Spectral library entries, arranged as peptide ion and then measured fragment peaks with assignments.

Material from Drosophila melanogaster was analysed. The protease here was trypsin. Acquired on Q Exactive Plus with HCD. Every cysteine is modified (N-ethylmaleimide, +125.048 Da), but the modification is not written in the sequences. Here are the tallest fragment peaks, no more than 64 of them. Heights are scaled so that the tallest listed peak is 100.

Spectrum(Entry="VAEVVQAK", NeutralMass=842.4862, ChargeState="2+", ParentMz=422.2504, ions=[(60.045,2),(60.057,3),(63.986,9),(63.988,9),(70.066,13),(71.086,2),(72.082,100,"imm. V"),(72.084,3),(74.061,4),(84.045,7,"imm. E-18"),(84.081,16,"imm. K-17"),(85.102,2),(86.097,27),(87.056,4),(97.170,4),(101.071,2,"imm. Q"),(102.055,6,"imm. E"),(110.072,5),(112.087,3),(120.081,2),(127.112,2),(129.103,19,"y1-18"),(130.087,4,"y1-17"),(136.076,2),(143.118,46,"a2"),(147.113,8,"y1"),(157.098,2),(171.113,39,"b2"),(173.092,4,"int(AE-28)"),(173.129,3),(175.090,3),(175.119,10),(183.113,2),(197.129,3),(201.087,6,"int(AE)"),(201.124,3,"y2-17"),(218.150,4,"y2"),(226.119,2),(227.103,4),(228.135,3,"int(VQ)"),(229.119,3,"int(EV)"),(300.155,8,"b3"),(310.176,2),(322.192,8),(328.199,3,"y3-18"),(329.182,3,"y3-17"),(346.209,4,"y3"),(364.730,10),(371.229,2),(385.217,2),(413.229,4),(413.731,5),(428.215,2),(439.843,2),(445.277,12,"y4"),(504.254,2),(527.282,2),(544.346,10,"y5"),(547.320,2),(643.377,4),(655.378,4,"y6-18"),(673.389,20,"y6"),(715.412,2),(744.425,19,"y7")])
Confidence: very high, 99%

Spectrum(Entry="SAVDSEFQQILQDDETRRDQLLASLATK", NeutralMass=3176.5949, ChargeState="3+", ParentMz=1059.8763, ions=[(229.118,11),(230.150,15,"a3"),(248.160,64,"y2"),(258.145,31,"b3"),(283.140,12),(319.198,32,"y3"),(373.172,24,"b4"),(519.315,13,"y5"),(520.349,18),(523.764,11),(571.237,16,"b6-18"),(589.247,19,"b6"),(637.428,23),(736.315,11,"b7"),(736.930,15,"y13(2+)"),(801.451,48,"y14(2+)"),(858.966,68,"y15(2+)"),(863.791,10),(916.475,19,"y16(2+)"),(935.818,78),(944.578,28,"y9"),(971.999,15,"y17-17(2+)"),(974.160,29,"y25(3+)"),(980.506,25,"y17(2+)"),(992.430,16,"b9"),(1001.509,13),(1007.183,64,"y26(3+)"),(1028.533,10,"y18-17(2+)"),(1031.197,22),(1037.051,41,"y18(2+)"),(1045.203,10),(1046.526,71),(1048.195,15),(1053.870,73,"parent-18(3+)"),(1081.626,17),(1093.593,28,"y19(2+)"),(1105.512,18,"b10"),(1117.520,41,"b19(2+)"),(1149.107,20,"y20-17(2+)"),(1157.622,45,"y20(2+)"),(1180.693,20),(1209.933,16),(1213.141,19,"y21-17(2+)"),(1221.650,33,"y21(2+)"),(1279.643,16),(1295.186,85,"y22(2+)"),(1330.151,11,"b23(2+)"),(1330.656,21,"b23(2+) isotope"),(1337.155,11),(1359.704,33,"y23(2+)"),(1373.670,21,"b24(2+)"),(1394.715,14,"y24-17(2+)"),(1395.198,11),(1403.226,73,"y24(2+)"),(1430.214,30,"b25(2+)"),(1451.733,30,"y25-18(2+)"),(1460.736,100,"y25(2+)"),(1465.730,76,"b26(2+)"),(1494.241,17),(1502.248,11),(1507.244,18,"b27-18(2+)"),(1510.269,34,"y26(2+)"),(1516.251,38,"b27(2+)"),(1525.262,22)])
Confidence: very high, 99%

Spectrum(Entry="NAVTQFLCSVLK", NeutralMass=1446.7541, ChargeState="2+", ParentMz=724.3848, ions=[(101.071,4,"imm. Q"),(113.071,6),(115.051,3),(119.082,3),(120.081,7,"imm. F"),(129.102,7,"y1-18"),(129.290,5),(130.086,4,"y1-17"),(136.076,2),(141.066,14),(143.118,4,"int(AV-28)"),(147.113,10,"y1"),(158.092,59,"a2"),(169.061,2,"b2-17"),(171.113,3,"int(AV)"),(173.128,5,"int(VT-28)"),(175.119,3),(183.113,3,"int(VT-18)"),(186.087,83,"b2"),(195.077,2),(201.123,9,"int(VT)"),(211.144,4),(219.149,3),(223.931,2),(226.119,11),(230.114,11,"int(TQ)"),(240.134,3),(247.144,3),(254.150,3,"int(AVT-18)"),(257.161,9,"a3"),(260.197,10,"y2"),(267.145,9,"b3-18"),(268.129,17,"b3-17"),(272.160,3,"int(AVT)"),(282.145,3),(285.156,79,"b3"),(311.172,4,"int(VTQ-18)"),(329.182,3,"int(VTQ)"),(359.266,4,"y3"),(368.193,6,"b4-18"),(369.177,3,"b4-17"),(377.182,6,"int(TQF)"),(386.203,9,"b4"),(446.297,11,"y4"),(490.265,3,"int(TQFL)"),(514.263,3,"b5"),(522.781,6,"y8-18(2+)"),(573.796,3,"y9-17(2+)"),(622.838,3,"y10-18(2+)"),(657.307,3),(658.356,5,"y11-18(2+)"),(663.846,2),(672.356,3),(674.354,21,"y5"),(787.437,20,"y6"),(886.409,4),(934.506,42,"y7"),(1044.553,3,"y8-18"),(1045.539,10,"y8-17"),(1062.565,25,"y8"),(1146.588,3,"y9-17"),(1163.613,100,"y9"),(1262.681,28,"y10"),(1343.704,4)])
Confidence: very high, 99%

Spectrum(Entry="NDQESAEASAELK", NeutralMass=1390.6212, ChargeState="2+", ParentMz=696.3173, ions=[(97.169,14),(100.606,7),(101.071,38,"imm. Q"),(110.072,4),(129.102,12,"y1-18"),(130.086,9,"y1-17"),(136.076,4),(147.113,15,"y1"),(184.072,9),(185.056,5),(201.087,5,"int(AE)"),(202.083,16,"a2"),(213.051,5,"b2-17"),(230.077,36,"b2"),(239.114,5),(240.097,4,"int(QE-18)"),(241.081,5),(244.093,13,"int(DQ)"),(247.104,12),(254.078,4),(258.108,17,"int(QE)"),(260.197,24,"y2"),(288.119,9,"int(ESA)"),(323.098,7),(324.083,8),(328.114,6),(338.098,4),(340.125,10,"b3-18"),(341.110,16,"b3-17"),(358.136,46,"b3"),(371.230,6,"y3-18"),(373.135,7,"int(DQE)"),(381.142,5),(383.120,5),(389.240,8,"y3"),(399.151,6),(460.276,11,"y4"),(470.152,7,"b4-17"),(487.179,19,"b4"),(547.310,29,"y5"),(564.265,5),(572.779,38,"y11-18(2+)"),(581.784,6,"y11(2+)"),(597.721,4),(618.346,34,"y6"),(630.783,4,"y12-17(2+)"),(644.288,9),(671.533,4),(685.362,5),(686.324,4),(686.844,4),(729.377,7,"y7-18"),(747.388,44,"y7"),(801.257,4),(802.961,4),(818.424,41,"y8"),(905.457,100,"y9"),(1016.500,7,"y10-18"),(1034.499,66,"y10"),(1145.531,8,"y11-17"),(1162.559,16,"y11"),(1270.534,5),(1287.559,10),(1354.519,5)])
Confidence: very high, 99%

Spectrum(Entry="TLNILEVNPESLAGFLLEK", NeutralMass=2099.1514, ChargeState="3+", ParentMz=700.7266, ions=[(147.113,10,"y1"),(173.129,11,"int(SL-28)"),(183.113,7,"int(SL-18)"),(187.144,87,"a2"),(199.108,22,"int(PE-28)"),(200.139,25,"int(LN-28)"),(201.124,8,"int(SL)"),(212.103,7,"int(NP)"),(214.119,12,"int(VN)"),(215.139,45,"b2"),(227.103,43,"int(PE)"),(227.176,7,"int(IL)"),(228.134,28,"int(LN)"),(243.134,21,"int(LE)"),(258.145,11,"y2-18"),(276.134,6,"int(AGF)"),(276.156,17,"y2"),(296.124,23,"int(PES-18)"),(314.135,17,"int(PES)"),(318.182,13,"int(GFL)"),(325.151,8,"int(EVN-18)"),(329.182,51,"b3"),(341.146,6,"int(NPE)"),(341.218,17,"int(LNI)"),(342.203,6,"int(LEV)"),(343.162,5,"int(EVN)"),(356.218,6,"int(ILE)"),(389.240,25,"y3"),(410.167,6),(414.272,17,"a4"),(424.255,8,"b4-18"),(442.266,32,"b4"),(456.246,9,"int(LEVN)"),(470.262,17,"int(NILE)"),(502.328,16,"y4"),(537.341,7,"b5-18"),(538.323,8,"b5-17"),(555.350,17,"b5"),(569.331,9),(571.316,8),(593.330,16,"y11-18(2+)"),(602.335,48,"y11(2+)"),(649.395,13,"y5"),(652.367,5),(666.388,9,"b6-18"),(667.370,5,"b6-17"),(683.372,7),(684.394,22,"b6"),(706.414,100,"y6"),(765.451,9,"b7-18"),(766.438,11,"b7-17"),(777.451,95,"y7"),(783.461,21,"b7"),(879.498,8,"b8-18"),(880.478,19,"b8-17"),(890.534,27,"y8"),(897.505,24,"b8"),(977.566,92,"y9"),(1088.599,6,"y10-18"),(1106.609,15,"y10"),(1185.649,8,"y11-18"),(1192.622,7,"b11-18"),(1203.662,53,"y11"),(1317.708,11,"y12")])
Confidence: very high, 99%